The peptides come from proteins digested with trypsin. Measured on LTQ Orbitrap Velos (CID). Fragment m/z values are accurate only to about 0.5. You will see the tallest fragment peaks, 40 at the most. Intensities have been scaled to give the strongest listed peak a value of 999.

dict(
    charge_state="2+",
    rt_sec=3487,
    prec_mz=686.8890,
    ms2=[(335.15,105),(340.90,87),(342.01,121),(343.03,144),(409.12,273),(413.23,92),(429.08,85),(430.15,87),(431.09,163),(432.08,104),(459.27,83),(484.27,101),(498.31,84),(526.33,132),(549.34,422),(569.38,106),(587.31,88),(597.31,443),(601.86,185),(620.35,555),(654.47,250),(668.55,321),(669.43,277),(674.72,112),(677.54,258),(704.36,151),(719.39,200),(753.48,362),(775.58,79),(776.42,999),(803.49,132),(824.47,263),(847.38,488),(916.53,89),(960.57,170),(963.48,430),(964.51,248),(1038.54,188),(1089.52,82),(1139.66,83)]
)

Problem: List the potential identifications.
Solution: AVIELAGVADVTSK
P(correct): 99%
Next best: -

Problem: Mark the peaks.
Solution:
m/z 335.15: y3
m/z 413.23: b4
m/z 498.31: a5
m/z 526.33: b5
m/z 549.34: y5
m/z 569.38: a6
m/z 597.31: b6
m/z 601.86: y12++
m/z 620.35: y6
m/z 654.47: b7
m/z 719.39: y7
m/z 753.48: b8
m/z 776.42: y8
m/z 824.47: b9
m/z 847.38: y9
m/z 960.57: y10
m/z 1038.54: b11
m/z 1089.52: y11
m/z 1139.66: b12

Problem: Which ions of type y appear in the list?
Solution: y3, y5, y6, y7, y8, y9, y10, y11 and y12.

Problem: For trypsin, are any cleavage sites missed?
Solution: Count: 0.